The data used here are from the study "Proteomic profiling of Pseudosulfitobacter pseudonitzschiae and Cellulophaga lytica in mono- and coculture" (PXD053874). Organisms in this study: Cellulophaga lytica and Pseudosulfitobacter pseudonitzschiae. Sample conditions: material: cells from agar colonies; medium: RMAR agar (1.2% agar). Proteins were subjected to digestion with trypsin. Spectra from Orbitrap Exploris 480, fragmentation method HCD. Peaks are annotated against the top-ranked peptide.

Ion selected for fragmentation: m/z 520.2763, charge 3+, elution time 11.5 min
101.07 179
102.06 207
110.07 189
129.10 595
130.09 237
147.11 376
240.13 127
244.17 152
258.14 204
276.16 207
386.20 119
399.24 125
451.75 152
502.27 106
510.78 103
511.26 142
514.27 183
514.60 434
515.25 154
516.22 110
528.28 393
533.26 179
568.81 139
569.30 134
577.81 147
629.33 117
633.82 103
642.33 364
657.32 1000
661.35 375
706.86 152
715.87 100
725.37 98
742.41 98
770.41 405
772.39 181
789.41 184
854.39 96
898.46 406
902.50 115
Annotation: 147.11 [y1+ +K]; 276.16 [y2+ +E]; 533.26 [y4+ +QE]; 661.35 [y5+ +K]; 789.41 [y6+ +Q]; 902.50 [y7+ +L]; 451.75 [y7++]; 399.24 [b3+ +RLE]; 528.28 [b4+ +E]; 657.32 [b5+ +E]; 770.41 [b6+ +L]; 898.46 [b7+ +Q]; 577.81 [b9++ +KQ]; 642.33 [b10++ +E]; 706.86 [b11++ +E]; 129.10 [y1-H2O+]; 130.09 [y1-NH3+]; 258.14 [y2-H2O+]; 515.25 [y4-H2O+]; 772.39 [y6-NH3+]; 386.20 [y6-H2O++]; 568.81 [b9-H2O++]; 569.30 [b9-NH3++]; 633.82 [b10-NH3++]; 629.33 [a5+]; 742.41 [a6+]; 514.27 [precursor-H2O+++]; 514.60 [precursor-NH3+++]; 101.07 [imm Q]; 102.06 [imm E]
Likeliest peptide: RLEEELQKQEEK
Estimated confidence: 99%
Lower-ranked matches: none
Calculated mass: 1557.7999 Da; Precursor mass error: +4.6 ppm; Bonds covered: 9 of 11; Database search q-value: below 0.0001; Protein match: histidine kinase (Celly_1787, F0RBX6); Residues: 167-178